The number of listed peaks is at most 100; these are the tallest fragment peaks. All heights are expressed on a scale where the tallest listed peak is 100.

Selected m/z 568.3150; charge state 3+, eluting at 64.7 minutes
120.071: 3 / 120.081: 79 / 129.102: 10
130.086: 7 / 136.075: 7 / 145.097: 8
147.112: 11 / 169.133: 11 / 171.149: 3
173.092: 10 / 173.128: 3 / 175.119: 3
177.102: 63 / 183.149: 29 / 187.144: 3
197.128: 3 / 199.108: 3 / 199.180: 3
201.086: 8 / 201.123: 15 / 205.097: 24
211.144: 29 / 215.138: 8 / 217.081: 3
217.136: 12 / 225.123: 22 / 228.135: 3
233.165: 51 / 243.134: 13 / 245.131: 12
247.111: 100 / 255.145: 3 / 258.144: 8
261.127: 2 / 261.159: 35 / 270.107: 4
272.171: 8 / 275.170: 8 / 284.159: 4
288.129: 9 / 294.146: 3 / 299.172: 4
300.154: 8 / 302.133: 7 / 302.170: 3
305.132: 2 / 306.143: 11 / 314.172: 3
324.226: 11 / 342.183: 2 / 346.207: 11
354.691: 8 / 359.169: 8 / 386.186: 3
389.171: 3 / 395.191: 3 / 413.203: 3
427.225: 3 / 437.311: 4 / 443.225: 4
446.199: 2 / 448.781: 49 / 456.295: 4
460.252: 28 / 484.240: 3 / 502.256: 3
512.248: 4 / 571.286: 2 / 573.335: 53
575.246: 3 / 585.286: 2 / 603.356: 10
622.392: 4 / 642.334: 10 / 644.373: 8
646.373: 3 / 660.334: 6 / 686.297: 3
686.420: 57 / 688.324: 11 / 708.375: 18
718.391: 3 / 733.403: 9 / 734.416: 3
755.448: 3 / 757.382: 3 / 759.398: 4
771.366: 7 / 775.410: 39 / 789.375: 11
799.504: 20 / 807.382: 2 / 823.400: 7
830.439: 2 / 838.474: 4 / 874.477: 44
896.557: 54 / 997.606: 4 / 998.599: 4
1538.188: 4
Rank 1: GFTAESLTPLIINAQK - 0.99
Modifications: none; Elemental formula: C77H127N19O24; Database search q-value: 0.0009; Taxon: Psylliodes chrysocephalus; Observed mass: 1701.923 Da
Marked peaks:
120.081 → immonium F
129.102 → y1-H2O
130.086 → y1-NH3
145.097 → TA-CO internal
147.112 → y1
173.092 → TA internal
173.128 → SL-CO internal
177.102 → a2
183.149 → PL-CO internal
187.144 → LT-CO internal
197.128 → LT-H2O internal
199.108 → TP internal
201.086 → AE internal
201.123 → SL internal
205.097 → b2
211.144 → PL internal
215.138 → LT internal
217.081 → ES internal
228.135 → IN internal
258.144 → y2-NH3
275.170 → y2
284.159 → SLT-H2O internal
288.129 → b3-H2O
299.172 → INA internal
302.133 → TAE internal
302.170 → SLT internal
306.143 → b3
324.226 → PLI internal
346.207 → y3
359.169 → b4-H2O
437.311 → PLII internal
443.225 → y4-NH3
448.781 → y8(2+)
460.252 → y4
573.335 → y5
575.246 → b6-H2O
622.392 → PLIINA internal
686.420 → y6
688.324 → b7-H2O
789.375 → b8-H2O
799.504 → y7
807.382 → b8
896.557 → y8
997.606 → y9

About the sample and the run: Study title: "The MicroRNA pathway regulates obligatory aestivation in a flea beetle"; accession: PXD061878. Source organism: Psylliodes chrysocephalus. Sample details: material: whole body, adult females (pool of 4). Protein digestion was performed with trypsin. Run on Q Exactive, fragmented with HCD.